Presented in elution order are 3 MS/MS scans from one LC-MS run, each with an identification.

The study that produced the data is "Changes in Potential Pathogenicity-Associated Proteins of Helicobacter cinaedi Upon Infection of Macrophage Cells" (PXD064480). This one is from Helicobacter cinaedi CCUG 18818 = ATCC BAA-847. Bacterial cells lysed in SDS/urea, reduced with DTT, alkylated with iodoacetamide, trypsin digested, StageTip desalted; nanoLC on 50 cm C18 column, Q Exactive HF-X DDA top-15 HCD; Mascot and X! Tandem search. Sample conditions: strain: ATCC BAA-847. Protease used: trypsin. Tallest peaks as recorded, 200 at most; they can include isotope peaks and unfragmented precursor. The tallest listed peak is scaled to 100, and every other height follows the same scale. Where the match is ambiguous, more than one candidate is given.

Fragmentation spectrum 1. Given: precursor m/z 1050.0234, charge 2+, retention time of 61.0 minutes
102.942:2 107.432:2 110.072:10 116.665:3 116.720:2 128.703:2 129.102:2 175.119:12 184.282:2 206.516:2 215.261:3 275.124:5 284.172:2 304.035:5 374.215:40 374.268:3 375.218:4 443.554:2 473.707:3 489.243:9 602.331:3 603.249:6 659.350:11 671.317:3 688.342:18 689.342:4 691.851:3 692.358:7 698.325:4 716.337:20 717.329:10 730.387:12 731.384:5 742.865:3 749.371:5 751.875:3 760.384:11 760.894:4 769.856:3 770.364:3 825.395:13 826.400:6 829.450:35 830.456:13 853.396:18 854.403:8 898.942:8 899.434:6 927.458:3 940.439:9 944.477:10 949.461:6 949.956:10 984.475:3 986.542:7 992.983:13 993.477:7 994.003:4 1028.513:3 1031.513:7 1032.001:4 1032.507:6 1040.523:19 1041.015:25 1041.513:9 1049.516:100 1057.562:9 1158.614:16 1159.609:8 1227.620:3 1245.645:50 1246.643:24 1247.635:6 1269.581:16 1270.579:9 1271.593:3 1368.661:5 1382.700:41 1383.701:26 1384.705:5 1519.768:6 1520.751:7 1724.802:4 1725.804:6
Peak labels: 175.12 = y1 +R, 374.22 = y3 +AQ, 489.24 = y4 +D, 602.33 = y5 +L, 659.35 = y6 +G, 730.39 = y7 +A, 829.45 = y8 +V, 944.48 = y9 +D, 1057.56 = y10 +L, 1158.61 = y11 +T, 1245.65 = y12 +S, 1382.70 = y13 +H, 691.85 = y13 2+, 1519.77 = y14 +H, 760.38 = y14 2+, 898.94 = y17 2+ +GGY, 949.46 = y18 2+ +T, 992.98 = y19 2+ +S, 716.34 = b7, 853.40 = b8 +H, 940.44 = b9 +S, 1269.58 = b12 +TLD, 1368.66 = b13 +V, 1724.80 = b17, 927.46 = y9-NH3, 1227.62 = y12-H2O, 751.88 = y14-NH3 2+, 984.48 = y19-NH3 2+, 698.33 = b7-H2O, 688.34 = a7, 825.40 = a8, 1040.52 = precursor-H2O 2+, 1049.52 = precursor 2+, 275.12 = HH internal, 110.07 = Imm-H, 375.22 = y3 M+1, 689.34 = a7 M+1, 692.36 = y13 2+ M+1, 731.38 = y7 M+1, 826.40 = a8 M+1, 830.46 = y8 M+1, 854.40 = b8 M+1, 949.96 = y18 2+ M+1, 993.48 = y19 2+ M+1, 1159.61 = y11 M+1, 1246.64 = y12 M+1, 1270.58 = b12 M+1, 1271.59 = b12 M+2, 1383.70 = y13 M+1, 1384.71 = y13 M+2, 1725.80 = b17 M+1
Leading candidate: ISTGGYHHSTLDVAGLDAQR via the M+1 peak
Confidence: 99%
Could also be: none in contention
PTMs: none; Formula: C89H140N28O31; Neutral mass: 2098.032 Da (M+1 peak); Order not shown by the fragments: G4-Y6, A18-Q19

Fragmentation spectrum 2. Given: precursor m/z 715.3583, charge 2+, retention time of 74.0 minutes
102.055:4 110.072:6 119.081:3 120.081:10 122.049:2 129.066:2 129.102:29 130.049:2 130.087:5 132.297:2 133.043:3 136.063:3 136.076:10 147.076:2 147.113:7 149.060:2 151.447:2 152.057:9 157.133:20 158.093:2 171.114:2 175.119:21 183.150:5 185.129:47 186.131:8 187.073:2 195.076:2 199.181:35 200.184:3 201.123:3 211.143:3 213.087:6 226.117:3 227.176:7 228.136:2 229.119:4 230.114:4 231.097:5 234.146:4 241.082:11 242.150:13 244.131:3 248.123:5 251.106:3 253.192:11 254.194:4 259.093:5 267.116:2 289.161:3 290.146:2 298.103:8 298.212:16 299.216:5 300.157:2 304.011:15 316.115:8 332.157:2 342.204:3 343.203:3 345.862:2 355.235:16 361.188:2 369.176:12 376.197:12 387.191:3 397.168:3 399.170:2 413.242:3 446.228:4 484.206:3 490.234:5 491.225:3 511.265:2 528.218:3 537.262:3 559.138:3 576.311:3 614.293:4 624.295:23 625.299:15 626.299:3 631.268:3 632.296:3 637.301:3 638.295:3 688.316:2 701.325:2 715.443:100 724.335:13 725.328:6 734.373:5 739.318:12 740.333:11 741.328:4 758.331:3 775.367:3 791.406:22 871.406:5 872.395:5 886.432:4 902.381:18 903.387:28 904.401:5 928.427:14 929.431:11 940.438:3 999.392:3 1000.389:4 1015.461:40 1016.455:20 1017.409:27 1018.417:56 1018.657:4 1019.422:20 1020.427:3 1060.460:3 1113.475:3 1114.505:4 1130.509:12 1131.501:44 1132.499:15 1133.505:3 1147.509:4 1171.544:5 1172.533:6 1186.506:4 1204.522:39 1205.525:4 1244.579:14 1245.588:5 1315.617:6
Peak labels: 175.12 = y1 +R, 537.26 = y5, 624.30 = y6 +S, 739.32 = y7 +D, 902.38 = y8 +Y, 1017.41 = y9 +D, 185.13 = b2 +IA, 298.21 = b3 +I, 158.09 = y1-NH3, 332.16 = y3-NH3, 999.39 = y9-H2O, 1000.39 = y9-NH3, 1113.48 = y10-NH3, 157.13 = a2, 342.20 = IID internal, 413.24 = AIID internal, 136.08 = Imm-Y, 186.13 = b2 M+1, 299.22 = b3 M+1, 625.30 = y6 M+1, 626.30 = y6 M+2, 903.39 = y8 M+1, 1018.42 = y9 M+1, 1019.42 = y9 M+2, 1020.43 = y9 M+3
Leading candidate: IAIIDYDSSTSSR via the M+2 peak
Confidence: 99%
Could also be: none in contention
PTMs: none; Formula: C60H98N16O24; Neutral mass: 1428.702 Da (M+2 peak); Order not shown by the fragments: I1-A2, S9-S12

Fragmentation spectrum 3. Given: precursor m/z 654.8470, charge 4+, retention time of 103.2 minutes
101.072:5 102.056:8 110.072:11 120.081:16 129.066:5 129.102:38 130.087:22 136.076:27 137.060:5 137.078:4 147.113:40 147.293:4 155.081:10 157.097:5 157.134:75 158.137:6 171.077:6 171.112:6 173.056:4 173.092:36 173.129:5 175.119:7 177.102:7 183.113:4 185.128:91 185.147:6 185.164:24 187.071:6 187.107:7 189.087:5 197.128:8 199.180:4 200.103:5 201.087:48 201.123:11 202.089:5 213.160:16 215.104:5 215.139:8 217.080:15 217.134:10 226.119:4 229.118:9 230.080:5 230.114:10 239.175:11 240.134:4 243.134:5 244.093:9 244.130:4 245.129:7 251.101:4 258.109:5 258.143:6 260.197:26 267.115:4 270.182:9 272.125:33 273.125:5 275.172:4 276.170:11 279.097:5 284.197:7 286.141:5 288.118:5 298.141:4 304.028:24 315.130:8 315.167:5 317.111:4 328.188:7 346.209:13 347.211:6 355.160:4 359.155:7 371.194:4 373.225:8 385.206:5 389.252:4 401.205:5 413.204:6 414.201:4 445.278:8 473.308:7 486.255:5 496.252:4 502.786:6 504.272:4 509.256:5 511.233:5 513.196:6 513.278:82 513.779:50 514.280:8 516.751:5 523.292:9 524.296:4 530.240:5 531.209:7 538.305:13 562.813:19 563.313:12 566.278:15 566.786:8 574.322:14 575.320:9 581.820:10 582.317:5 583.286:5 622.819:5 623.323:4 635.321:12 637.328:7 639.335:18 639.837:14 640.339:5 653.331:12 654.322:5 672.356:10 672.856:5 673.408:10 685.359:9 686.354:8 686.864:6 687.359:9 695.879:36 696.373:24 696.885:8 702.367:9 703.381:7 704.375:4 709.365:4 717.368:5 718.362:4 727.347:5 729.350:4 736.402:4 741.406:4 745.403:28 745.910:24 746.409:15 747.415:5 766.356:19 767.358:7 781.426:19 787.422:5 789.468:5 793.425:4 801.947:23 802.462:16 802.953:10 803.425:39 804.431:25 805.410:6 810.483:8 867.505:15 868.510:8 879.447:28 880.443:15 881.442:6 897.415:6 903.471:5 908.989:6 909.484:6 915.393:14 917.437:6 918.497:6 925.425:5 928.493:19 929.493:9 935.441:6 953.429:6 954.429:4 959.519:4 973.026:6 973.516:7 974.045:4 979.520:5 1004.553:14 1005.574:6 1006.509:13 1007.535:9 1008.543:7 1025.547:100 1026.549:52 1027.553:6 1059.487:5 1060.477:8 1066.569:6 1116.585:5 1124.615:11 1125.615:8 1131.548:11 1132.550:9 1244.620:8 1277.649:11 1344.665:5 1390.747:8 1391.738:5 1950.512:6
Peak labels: 147.11 = y1 +K, 260.20 = y2 +L, 473.31 = y4 +NV, 810.48 = y7 +HSI, 867.51 = y8 +G, 1004.55 = y9 +H, 502.79 = y9 2+, 538.31 = y10 2+ +A, 581.82 = y11 2+ +S, 1277.65 = y12 +D, 639.34 = y12 2+, 1390.75 = y13 +L, 695.88 = y13 2+, 745.40 = y14 2+ +V, 801.95 = y15 2+ +L, 908.99 = y17 2+ +DV, 973.03 = y19 2+ +GA, 1116.59 = y22 2+ +TN[Deamidated]A, 201.09 = b2 +AE, 272.13 = b3 +A, 385.21 = b4 +L, 486.26 = b5 +T, 729.35 = b8 +N[Deamidated]AG, 915.39 = b10 +AD, 129.10 = y1-H2O, 130.09 = y1-NH3, 687.36 = y13-NH3 2+, 736.40 = y14-H2O 2+, 793.43 = y15-NH3 2+, 173.09 = a2, 244.13 = a3, 200.10 = AGA internal, 244.09 = N[Deamidated]AG internal, 286.14 = ADV internal, 288.12 = TN[Deamidated]A internal, 315.13 = N[Deamidated]AGA internal, 315.17 = SIN internal, 328.19 = DVL internal, 401.21 = ALTN[Deamidated] internal, 102.06 = Imm-E, 110.07 = Imm-H, 202.09 = b2 M+1, 273.13 = b3 M+1, 582.32 = y11 2+ M+1, 639.84 = y12 2+ M+1, 640.34 = y12 2+ M+2, 745.91 = y14 2+ M+1, 746.41 = y14 2+ M+2, 868.51 = y8 M+1, 909.48 = y17 2+ M+1
Leading candidate: AEALTN[Deamidated]AGADVLVLDSAHGHSINVLK
Confidence: 90%
Could also be: none in contention
PTMs: deamidation on N6; Formula: C113H186N32O39; Neutral mass: 2615.359 Da; Order not shown by the fragments: A1-E2, N6-A7, H20-I22, N23-V24